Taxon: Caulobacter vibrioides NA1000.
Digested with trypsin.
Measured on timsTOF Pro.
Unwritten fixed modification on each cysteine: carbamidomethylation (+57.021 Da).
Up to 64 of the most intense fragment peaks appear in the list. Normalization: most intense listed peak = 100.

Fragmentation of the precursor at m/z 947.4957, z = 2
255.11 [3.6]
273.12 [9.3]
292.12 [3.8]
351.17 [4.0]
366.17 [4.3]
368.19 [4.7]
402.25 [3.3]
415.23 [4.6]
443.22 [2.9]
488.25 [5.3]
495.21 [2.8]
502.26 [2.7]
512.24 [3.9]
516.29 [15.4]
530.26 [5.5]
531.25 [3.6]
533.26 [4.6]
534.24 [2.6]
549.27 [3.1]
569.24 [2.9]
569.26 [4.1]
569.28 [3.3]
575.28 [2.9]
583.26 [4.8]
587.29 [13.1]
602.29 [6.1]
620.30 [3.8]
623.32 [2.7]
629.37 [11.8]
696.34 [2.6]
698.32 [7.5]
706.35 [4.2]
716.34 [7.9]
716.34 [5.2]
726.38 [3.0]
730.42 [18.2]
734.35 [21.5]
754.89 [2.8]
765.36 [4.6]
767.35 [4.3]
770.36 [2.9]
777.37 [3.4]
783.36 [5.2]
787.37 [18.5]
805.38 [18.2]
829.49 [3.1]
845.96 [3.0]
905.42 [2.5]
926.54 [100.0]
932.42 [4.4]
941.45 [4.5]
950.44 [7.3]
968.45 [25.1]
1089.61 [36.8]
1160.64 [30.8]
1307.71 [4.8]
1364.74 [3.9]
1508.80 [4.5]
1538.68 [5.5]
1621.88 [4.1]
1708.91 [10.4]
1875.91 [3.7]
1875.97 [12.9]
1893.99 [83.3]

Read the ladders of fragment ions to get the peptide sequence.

The precursor m/z of 947.4957 at charge 2+ translates to a neutral mass of 1892.977 Da.

y series read C-terminus first; origin at water plus a proton (19.018):
y? 402.25: +383.23 = a stretch that the mass alone does not identify
y? 516.29: +114.04 = N
y? 629.37: +113.08 = L/I
y? 730.42: +101.05 = T
y? 829.49: +99.07 = V
y? 926.54: +97.05 = P
y? 1089.61: +163.07 = Y
y? 1160.64: +71.03 = A
y? 1307.71: +147.07 = F
y? 1364.74: +57.03 = G
y? 1508.80: +144.06 = perhaps G + S (order unknown)
y? 1621.88: +113.08 = L/I
y? 1708.91: +87.03 = S
Step from the final y ion to the whole peptide (MH+): 185.07 = perhaps A + N, or G + Q (order unknown)

For the b series, read from the N-terminus and start from a proton (1.007):
b? 273.12: +272.11 = a stretch that the mass alone does not identify
b? 443.22: +170.10 = perhaps A + V, or G + L/I (order unknown)
b? 530.26: +87.04 = S
b? 587.29: +57.03 = G
b? 734.35: +147.06 = F
b? 805.38: +71.03 = A
b? 968.45: +163.07 = Y

Given the precursor mass, the b ion at 443.22 and the y ion at 1508.80 break bonds that are 57.03 apart: G

What the steps support is [gap 185.07]SLGSGFAYPVTLN[gap 383.23]; they leave the rest open. Each L may be isoleucine.

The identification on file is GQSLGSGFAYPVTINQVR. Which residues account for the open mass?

185.07: GQ, 185.080 by calculation
383.23: QVR, 383.228 by calculation
Peptide mass: 1892.974 Da (calculated).

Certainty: very high, 99%
Matched peaks: y8 = 926.54, p = 1893.99, y9 = 1089.61, y10 = 1160.64, b10 = 968.45, b8 = 734.35, b9-H2O = 787.37, y6 = 730.42, b9 = 805.38, y4 = 516.29, b7 = 587.29, y5 = 629.37, y16 = 1708.91, b3 = 273.12, b8-H2O = 716.34, b10-H2O = 950.44, b6 = 530.26, y11 = 1307.71, b4-H2O = 368.19, a5 = 415.23, y14 = 1508.80, a8 = 706.35, b7-H2O = 569.26, y15 = 1621.88, y12 = 1364.74, b3-H2O = 255.11, y3 = 402.25, y7 = 829.49, y13 2+ = 726.38, y16-H2O 2+ = 845.96, b5 = 443.22, y14 2+ = 754.89, a6 = 502.26